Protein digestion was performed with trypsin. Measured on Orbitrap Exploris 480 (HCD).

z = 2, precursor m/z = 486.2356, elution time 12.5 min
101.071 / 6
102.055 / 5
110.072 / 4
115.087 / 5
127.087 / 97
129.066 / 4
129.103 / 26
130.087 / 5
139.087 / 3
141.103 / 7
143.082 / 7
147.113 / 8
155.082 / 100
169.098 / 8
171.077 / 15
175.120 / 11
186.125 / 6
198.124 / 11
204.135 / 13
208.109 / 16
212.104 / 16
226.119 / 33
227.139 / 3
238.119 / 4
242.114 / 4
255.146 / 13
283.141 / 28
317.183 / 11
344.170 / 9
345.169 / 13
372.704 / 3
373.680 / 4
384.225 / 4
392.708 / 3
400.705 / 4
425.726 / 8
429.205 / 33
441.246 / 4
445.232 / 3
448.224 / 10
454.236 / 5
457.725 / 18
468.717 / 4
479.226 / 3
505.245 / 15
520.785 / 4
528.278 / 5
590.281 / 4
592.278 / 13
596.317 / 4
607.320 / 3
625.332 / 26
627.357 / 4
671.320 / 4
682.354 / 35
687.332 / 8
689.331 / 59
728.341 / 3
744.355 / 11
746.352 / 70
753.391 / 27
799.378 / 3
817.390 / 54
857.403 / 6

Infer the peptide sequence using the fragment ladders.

Neutral mass 970.457 Da (precursor m/z 486.2356, 2+).

y series, C-terminal residue first, counted from water plus a proton (19.018):
y1 147.113: +128.095 = K
y2 204.135: +57.022 = G
y4 448.224: +244.089 = a gap (could be D + E, or M(+15.99) + P, in either order)
y5 505.245: +57.021 = G
y6 592.278: +87.033 = S
y7 689.331: +97.053 = P
y8 746.352: +57.021 = G
y9 817.390: +71.038 = A
Step from the final y ion to the whole peptide (MH+): 154.07 = a gap (could be G + P, in either order)

The b ladder begins at 1.007 (a proton) and is read from the N-terminus:
b2 155.082: +154.075 = a gap (could be G + P, in either order)
b3 226.119: +71.037 = A
b4 283.141: +57.022 = G

Reading, N- to C-terminus: <154.075>AGPSG<244.089>GK (unresolved stretches are given as masses).

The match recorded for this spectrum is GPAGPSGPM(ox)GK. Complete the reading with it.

The gap of 154.075 is GP, calculated 154.074.
The gap of 244.089 is PM(ox), calculated 244.088.
The peptide's calculated mass is 970.454 Da.

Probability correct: 0.98
Peak labels:
y1	147.113
y2	204.135
y4	448.224
y5	505.245
y6	592.278
y7	689.331
y7++	345.169
y8	746.352
y8++	373.680
y9	817.390
y10++	457.725
b2	155.082
b3	226.119
b4	283.141
y1-H2O	129.103
y1-NH3	130.087
y2-H2O	186.125
y4-CH4SO	384.225
y5-CH4SO	441.246
y6-CH4SO	528.278
y7-CH4SO	625.332
y7-H2O	671.320
y8-CH4SO	682.354
y8-H2O	728.341
y9-CH4SO	753.391
y9-H2O	799.378
y10-CH4SO++	425.726
b3-H2O	208.109
a2	127.087
a3	198.124
a4	255.146
precursor-CH4SO++	454.236
internal-AG-CO	101.071
internal-AG	129.066
internal-PA-CO	141.103
internal-PA	169.098
internal-GPS	242.114